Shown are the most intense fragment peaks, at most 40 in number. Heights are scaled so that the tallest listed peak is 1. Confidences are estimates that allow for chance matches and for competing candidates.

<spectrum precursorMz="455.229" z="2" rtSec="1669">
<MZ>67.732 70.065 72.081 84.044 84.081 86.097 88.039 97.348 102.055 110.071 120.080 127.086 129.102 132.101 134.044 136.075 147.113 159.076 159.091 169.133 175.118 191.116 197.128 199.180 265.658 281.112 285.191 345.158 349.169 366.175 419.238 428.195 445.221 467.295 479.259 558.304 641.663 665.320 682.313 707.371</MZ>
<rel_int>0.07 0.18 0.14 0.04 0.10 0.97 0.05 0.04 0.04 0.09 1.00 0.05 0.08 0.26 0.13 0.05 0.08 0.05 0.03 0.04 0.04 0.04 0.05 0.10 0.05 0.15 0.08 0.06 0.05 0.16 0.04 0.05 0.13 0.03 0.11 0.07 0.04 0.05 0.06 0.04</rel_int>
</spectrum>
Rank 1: [+43.0058]-IKC[+57.0215]LAFD
Match confidence: tentative
Lower-ranked matches: IK[+43.0058]C[+57.0215]LAFD, tentative
Ion assignments, taking the likeliest candidate: immonium K-NH3 84.08 | immonium L/I 86.10 | immonium D 88.04 | immonium F 120.08 | a1 129.10 | y1 134.04 | y2 281.11 | b2 285.19 | C[+57.0215]LA internal 345.16 | b3-NH3 428.20 | b3 445.22 | b4 558.30

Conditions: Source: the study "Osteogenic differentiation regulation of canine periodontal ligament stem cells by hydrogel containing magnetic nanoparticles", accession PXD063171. Organism of origin: Canis lupus lupus. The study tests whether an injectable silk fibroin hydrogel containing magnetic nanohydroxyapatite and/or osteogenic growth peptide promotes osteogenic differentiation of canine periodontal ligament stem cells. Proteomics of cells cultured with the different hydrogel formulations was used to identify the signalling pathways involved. Experimental condition: material: periodontal ligament stem cells. Proteolysis: trypsin. Tandem mass spectra were obtained on Q Exactive.